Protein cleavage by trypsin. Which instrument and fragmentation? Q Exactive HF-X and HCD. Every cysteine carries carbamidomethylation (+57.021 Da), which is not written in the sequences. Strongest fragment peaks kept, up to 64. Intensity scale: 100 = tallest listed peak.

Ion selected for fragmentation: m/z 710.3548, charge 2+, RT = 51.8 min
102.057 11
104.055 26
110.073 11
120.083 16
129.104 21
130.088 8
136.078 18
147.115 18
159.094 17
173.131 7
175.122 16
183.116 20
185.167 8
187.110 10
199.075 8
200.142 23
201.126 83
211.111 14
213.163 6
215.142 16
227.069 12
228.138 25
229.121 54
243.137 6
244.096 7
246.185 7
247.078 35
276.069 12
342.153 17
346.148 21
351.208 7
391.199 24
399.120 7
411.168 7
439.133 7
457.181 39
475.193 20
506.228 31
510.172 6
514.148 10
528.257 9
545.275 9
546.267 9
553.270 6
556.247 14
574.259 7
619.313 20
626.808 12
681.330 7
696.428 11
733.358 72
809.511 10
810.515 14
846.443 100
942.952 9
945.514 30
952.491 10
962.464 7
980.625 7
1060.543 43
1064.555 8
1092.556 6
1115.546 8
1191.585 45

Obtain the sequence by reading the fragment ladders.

The precursor at m/z 710.3548, charge 2+, has a neutral mass of 1418.695 Da.

y fragments, read from the C-terminus, starting with one water and one proton (19.018):
y1 175.122: +156.104 = R
y3 391.199: +216.077 = possibly D + T, or E + S
y4 506.228: +115.029 = D
y5 619.313: +113.085 = L/I
y6 733.358: +114.045 = N
y7 846.443: +113.085 = L/I
y8 945.514: +99.071 = V
y9 1060.543: +115.029 = D
y10 1191.585: +131.042 = M
End of the y ladder to MH+: 228.12 = possibly D + L/I, or E + V

In the b series, reading runs from the N-terminus and begins at a proton (1.007):
b2 229.121: +228.114 = possibly D + L/I, or E + V
b4 475.193: +246.072 = possibly D + M
b5 574.259: +99.066 = V

What the steps support is (228.114 Da)MDVLNLD(216.077 Da)R; they leave the rest open. Mass does not tell L from I, so L stands for either.

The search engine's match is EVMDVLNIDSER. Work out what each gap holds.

228.114: EV, 228.111 by calculation
216.077: SE, 216.075 by calculation
Total: 1418.671 Da calculated, 1418.695 Da from the precursor.

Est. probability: 99%
Matched peaks:
  102.057 a1+
  104.055 imm. M
  175.122 y1+
  185.167 int. VL-CO
  200.142 int. LN-CO
  201.126 a2+
  211.111 b2-H2O+
  213.163 int. VL
  228.138 int. LN
  229.121 b2+
  247.078 int. MD
  342.153 b3-H2O+
  346.148 int. VMD
  391.199 y3+
  457.181 b4-H2O+
  475.193 b4+
  506.228 y4+
  546.267 a5+
  556.247 b5-H2O+
  574.259 b5+
  619.313 y5+
  733.358 y6+
  846.443 y7+
  945.514 y8+
  1060.543 y9+
  1191.585 y10+